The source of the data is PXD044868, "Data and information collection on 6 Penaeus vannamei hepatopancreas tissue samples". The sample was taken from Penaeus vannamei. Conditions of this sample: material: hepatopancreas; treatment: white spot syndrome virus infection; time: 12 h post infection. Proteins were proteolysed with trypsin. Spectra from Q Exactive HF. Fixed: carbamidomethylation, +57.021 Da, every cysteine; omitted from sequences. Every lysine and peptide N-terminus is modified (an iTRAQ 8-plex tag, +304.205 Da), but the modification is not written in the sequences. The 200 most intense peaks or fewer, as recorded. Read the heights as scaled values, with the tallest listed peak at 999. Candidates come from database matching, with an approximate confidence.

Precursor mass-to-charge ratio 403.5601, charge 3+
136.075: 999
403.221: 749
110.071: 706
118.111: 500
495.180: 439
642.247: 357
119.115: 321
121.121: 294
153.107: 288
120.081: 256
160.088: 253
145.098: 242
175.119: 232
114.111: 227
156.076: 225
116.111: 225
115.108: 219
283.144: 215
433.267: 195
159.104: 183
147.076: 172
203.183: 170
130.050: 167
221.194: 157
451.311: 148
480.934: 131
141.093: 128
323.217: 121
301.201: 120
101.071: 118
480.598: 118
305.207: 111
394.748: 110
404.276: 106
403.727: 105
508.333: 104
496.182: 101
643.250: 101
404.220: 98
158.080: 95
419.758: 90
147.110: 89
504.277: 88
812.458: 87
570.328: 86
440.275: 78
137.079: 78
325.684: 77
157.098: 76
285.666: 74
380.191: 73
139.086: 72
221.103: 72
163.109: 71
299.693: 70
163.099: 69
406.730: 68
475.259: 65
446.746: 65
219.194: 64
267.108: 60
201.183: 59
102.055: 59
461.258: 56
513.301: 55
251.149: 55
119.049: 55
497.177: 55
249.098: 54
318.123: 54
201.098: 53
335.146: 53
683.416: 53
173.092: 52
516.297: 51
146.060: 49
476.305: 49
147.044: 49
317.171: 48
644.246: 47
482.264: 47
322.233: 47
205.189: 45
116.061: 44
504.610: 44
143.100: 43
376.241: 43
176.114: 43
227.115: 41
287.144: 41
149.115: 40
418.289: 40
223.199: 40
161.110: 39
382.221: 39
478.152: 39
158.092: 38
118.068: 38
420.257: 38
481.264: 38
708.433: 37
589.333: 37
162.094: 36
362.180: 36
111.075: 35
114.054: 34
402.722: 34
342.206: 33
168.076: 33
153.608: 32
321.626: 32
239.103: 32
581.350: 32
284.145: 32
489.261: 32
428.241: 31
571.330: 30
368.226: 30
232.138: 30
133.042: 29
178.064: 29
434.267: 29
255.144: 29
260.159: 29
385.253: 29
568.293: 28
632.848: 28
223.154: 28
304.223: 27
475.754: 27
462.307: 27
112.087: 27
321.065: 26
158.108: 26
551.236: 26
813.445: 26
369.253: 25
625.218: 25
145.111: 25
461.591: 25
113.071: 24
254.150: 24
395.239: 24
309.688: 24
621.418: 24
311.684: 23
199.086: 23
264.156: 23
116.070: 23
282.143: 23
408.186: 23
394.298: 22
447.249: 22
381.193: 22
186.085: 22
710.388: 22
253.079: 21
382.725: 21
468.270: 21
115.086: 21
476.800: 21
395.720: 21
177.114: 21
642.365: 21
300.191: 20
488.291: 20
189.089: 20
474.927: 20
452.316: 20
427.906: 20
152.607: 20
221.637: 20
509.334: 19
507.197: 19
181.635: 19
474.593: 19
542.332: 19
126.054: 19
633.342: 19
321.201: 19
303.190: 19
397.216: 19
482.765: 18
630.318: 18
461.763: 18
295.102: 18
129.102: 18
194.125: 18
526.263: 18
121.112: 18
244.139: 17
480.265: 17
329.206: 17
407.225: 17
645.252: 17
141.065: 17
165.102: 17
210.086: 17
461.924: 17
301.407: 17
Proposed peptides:
- QHIEHLQ (toss-up)
Neutral mass: 1207.658 Da
Matched peaks:
147.076  y(1)
260.159  y(2)
397.216  y(3)
526.263  y(4)
433.267  b(1)
570.328  b(2)
285.666  b(2)^2
683.416  b(3)
342.206  b(3)^2
812.458  b(4)
406.730  b(4)^2
475.259  b(5)^2
130.050  y(1)-17
380.191  y(3)-17
542.332  a(2)
101.071  imm. Q
102.055  imm. E
110.071  imm. H
114.111  tag reporter
115.108  tag reporter
116.111  tag reporter
118.111  tag reporter
119.115  tag reporter
121.112  tag reporter
121.121  tag reporter
111.075  imm. H 13C
381.193  y(3)-17 13C
434.267  b(1) 13C
571.330  b(2) 13C